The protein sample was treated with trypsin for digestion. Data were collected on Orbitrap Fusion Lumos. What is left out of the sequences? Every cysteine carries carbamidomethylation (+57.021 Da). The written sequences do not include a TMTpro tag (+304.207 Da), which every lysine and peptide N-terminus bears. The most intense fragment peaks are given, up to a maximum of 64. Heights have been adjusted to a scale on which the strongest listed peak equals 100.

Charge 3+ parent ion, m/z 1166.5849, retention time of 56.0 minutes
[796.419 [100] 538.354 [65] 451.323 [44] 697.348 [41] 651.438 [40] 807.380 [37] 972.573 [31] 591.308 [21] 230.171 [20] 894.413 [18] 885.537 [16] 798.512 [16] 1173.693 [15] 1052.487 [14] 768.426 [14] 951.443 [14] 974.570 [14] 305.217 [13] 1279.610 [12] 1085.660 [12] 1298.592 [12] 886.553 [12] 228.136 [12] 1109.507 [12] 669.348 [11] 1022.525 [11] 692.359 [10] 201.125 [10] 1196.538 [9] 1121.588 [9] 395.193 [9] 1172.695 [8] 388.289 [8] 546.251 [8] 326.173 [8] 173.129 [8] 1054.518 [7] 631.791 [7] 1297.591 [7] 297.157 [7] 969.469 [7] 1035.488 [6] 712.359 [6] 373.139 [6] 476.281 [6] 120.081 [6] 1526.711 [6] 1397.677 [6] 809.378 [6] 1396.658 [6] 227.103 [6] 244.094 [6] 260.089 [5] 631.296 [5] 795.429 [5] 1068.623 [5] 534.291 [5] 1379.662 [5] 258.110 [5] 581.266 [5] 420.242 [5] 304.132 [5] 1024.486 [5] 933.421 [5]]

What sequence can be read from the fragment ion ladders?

The precursor, m/z 1166.5849 with charge state 3+, has neutral mass 3496.733 Da.

The y series is read from the C-terminus and starts from water plus a proton (19.018):
y1 451.323: +432.305 = K(+304.21)
y2 538.354: +87.031 = S
y3 651.438: +113.084 = L/I
y4 798.512: +147.074 = F
y5 885.537: +87.025 = S
y6 972.573: +87.036 = S
y7 1085.660: +113.087 = L/I
y8 1172.695: +87.035 = S
Mass difference, last y ion to MH+: 2325.05 = a gap that this step does not resolve

b-ion ladder, read starting at the N-terminus, from a single proton (1.007):
b2 476.281: +475.274 = tentatively G + N, after taking off the terminal +304.21, order unknown
b3 591.308: +115.027 = D
b4 692.359: +101.051 = T
b5 807.380: +115.021 = D
b6 894.413: +87.033 = S
b7 951.443: +57.030 = G
b8 1052.487: +101.044 = T
b9 1109.507: +57.020 = G
b10 1196.538: +87.031 = S
b11 1297.591: +101.053 = T
b12 1396.658: +99.067 = V

Given the precursor mass, the b ion at 1396.658 and the y ion at 1172.695 break bonds that are 929.39 apart: a gap that this step does not resolve

What the steps support is [gap 475.274]DTDSGTGSTV[gap 929.39]SLSSFLSK; they leave the rest open. Any L could be I.

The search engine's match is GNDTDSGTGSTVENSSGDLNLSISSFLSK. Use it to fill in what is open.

475.274 = (+304.21)-GN (calculated 475.272)
929.39 = ENSSGDLNL (calculated 929.409)
The peptide's calculated mass is 3496.730 Da.

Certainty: firm, 99%
Fragment ions:
m/z 120.081: immonium F
m/z 173.129: int. TV-CO
m/z 201.125: int. TV
m/z 228.136: int. LN
m/z 244.094: int. EN
m/z 260.089: int. DSG
m/z 305.217: intact tag
m/z 451.323: y1
m/z 476.281: b2
m/z 538.354: y2
m/z 591.308: b3
m/z 651.438: y3
m/z 692.359: b4
m/z 798.512: y4
m/z 807.380: b5
m/z 885.537: y5
m/z 894.413: b6
m/z 933.421: b7-H2O
m/z 951.443: b7
m/z 972.573: y6
m/z 1024.486: a8
m/z 1052.487: b8
m/z 1068.623: y7-NH3
m/z 1085.660: y7
m/z 1109.507: b9
m/z 1172.695: y8
m/z 1196.538: b10
m/z 1297.591: b11
m/z 1396.658: b12